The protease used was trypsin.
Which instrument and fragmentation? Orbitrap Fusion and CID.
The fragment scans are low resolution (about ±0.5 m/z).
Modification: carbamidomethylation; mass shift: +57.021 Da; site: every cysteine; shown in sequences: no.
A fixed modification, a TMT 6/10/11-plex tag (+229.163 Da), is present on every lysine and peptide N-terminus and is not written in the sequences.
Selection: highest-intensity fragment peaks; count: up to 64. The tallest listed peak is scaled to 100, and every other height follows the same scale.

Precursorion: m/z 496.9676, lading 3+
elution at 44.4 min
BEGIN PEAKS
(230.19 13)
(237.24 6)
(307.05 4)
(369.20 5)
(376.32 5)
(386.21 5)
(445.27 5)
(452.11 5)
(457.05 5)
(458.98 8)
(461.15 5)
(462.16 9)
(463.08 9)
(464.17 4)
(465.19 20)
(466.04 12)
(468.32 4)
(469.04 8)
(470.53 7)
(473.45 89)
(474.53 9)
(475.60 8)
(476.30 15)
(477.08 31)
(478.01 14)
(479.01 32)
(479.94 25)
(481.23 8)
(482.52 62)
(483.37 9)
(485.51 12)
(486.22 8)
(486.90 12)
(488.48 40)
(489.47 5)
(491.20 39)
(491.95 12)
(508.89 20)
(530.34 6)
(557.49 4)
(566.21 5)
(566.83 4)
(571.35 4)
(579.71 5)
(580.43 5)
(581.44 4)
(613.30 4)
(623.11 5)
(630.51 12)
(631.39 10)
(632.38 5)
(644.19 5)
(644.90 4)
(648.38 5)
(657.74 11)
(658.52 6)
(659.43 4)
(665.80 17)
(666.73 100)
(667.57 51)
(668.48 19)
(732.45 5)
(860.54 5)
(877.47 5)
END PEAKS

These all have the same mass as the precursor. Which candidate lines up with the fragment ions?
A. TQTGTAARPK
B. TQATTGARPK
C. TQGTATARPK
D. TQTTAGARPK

Candidate B. b and y ions that find a matching peak: 10 for A, 12 for B, 9 for C and 10 for D.

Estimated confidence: near certain, 99%
Matched peaks: 376.32: y1; 473.45: y2; 474.53: y2 isotope; 491.20: parent-H2O+++; 508.89: b8++; 530.34: b3; 557.49: b9++; 613.30: b4-H2O; 732.45: b5; 860.54: b7